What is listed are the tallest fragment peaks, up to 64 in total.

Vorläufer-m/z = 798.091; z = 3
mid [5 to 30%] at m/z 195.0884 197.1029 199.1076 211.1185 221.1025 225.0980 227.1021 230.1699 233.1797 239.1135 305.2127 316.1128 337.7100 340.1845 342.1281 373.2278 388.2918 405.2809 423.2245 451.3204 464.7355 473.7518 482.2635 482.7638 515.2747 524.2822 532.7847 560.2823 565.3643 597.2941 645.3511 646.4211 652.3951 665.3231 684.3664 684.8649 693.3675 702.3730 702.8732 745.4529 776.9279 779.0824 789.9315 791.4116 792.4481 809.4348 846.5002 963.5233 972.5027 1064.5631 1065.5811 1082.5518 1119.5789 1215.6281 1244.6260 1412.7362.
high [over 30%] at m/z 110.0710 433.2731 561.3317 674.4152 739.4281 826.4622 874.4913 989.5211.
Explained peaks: 451.3204: y1, 565.3643: y2, 652.3951: y3, 739.4281: y4, 826.4622: y5, 963.5233: y6, 482.2635: y6++, 1064.5631: y7, 532.7847: y7++, 702.3730: y10++, 433.2731: b1, 561.3317: b2, 674.4152: b3, 745.4529: b4, 874.4913: b5, 989.5211: b6, 1215.6281: b8, 809.4348: y5-NH3, 473.7518: y6-NH3++, 693.3675: y10-H2O++, 972.5027: b6-NH3, 1412.7362: b10-NH3, 405.2809: a1, 646.4211: a3, 846.5002: a5, 197.1029: int HS-CO, 199.1076: int PE-CO, 211.1185: int TH-CO, 221.1025: int TH-H2O, 225.0980: int HS, 227.1021: int PE, 239.1135: int TH, 316.1128: int AED, 340.1845: int PEL, 342.1281: int EDP, 665.3231: int PELTHS, 110.0710: imm. H, 305.2127: intact tag, 482.7638: y6++ M+1, 702.8732: y10++ M+1
Hits:
1. [TMTpro]-QQIAEDPELTHSSSNK[TMTpro] | 0.99
Calculated mass: 2391.2527 Da | Explained intensity: 80% | Cleavages seen: 14 of 15 | Taxon: Homo sapiens | Observed mass: 2391.251 Da | Order not fixed by the main ion series: P7-E8

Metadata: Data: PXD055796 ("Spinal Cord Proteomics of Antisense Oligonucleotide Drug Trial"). In terms of species, the sample is from Homo sapiens. Experimental condition: run type: fraction series; material: spinal cord tissue; extract: high-pH reversed-phase peptide fraction; fraction: 54. The proteins had been digested by trypsin. Note that the data were acquired on Orbitrap Astral with HCD fragmentation.